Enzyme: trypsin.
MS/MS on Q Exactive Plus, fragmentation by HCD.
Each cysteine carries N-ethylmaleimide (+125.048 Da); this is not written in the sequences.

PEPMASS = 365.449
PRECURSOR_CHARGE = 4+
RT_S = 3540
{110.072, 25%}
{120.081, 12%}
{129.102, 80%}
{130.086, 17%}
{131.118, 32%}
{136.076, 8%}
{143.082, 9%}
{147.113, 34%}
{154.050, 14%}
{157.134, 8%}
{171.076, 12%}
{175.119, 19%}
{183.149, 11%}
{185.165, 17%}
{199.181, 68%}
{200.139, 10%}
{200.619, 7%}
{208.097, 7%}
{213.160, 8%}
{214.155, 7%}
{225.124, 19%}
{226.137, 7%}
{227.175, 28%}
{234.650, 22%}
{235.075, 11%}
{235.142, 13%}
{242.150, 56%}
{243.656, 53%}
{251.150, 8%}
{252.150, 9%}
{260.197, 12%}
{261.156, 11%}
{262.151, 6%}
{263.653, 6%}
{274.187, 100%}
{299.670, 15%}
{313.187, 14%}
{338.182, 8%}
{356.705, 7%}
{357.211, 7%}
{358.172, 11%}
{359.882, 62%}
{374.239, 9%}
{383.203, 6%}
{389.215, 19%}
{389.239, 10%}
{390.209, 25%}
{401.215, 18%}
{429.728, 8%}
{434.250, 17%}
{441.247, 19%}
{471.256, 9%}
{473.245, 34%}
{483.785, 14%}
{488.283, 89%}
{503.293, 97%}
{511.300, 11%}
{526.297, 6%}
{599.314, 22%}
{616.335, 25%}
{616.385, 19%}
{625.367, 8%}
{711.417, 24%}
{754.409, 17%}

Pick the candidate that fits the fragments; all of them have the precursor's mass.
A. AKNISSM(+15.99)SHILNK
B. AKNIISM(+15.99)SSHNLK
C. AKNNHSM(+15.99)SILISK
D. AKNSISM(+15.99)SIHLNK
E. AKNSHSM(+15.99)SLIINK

D
Matched b and y fragment ions: 7 for A, 6 for B, 2 for C, 9 for D and 5 for E.

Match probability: 99%
Peak assignments: 129.102 y1-H2O | 147.113 y1 | 473.245 y8 2+ | 110.072 immonium H | 711.417 y6 | 441.247 y8-CH4SO 2+ | 401.215 b4 | 130.086 y1-NH3 | 261.156 y2 | 511.300 y4 | 200.139 b2 | 374.239 y3 | 429.728 y7 2+ | 357.211 y3-NH3 | 383.203 b4-H2O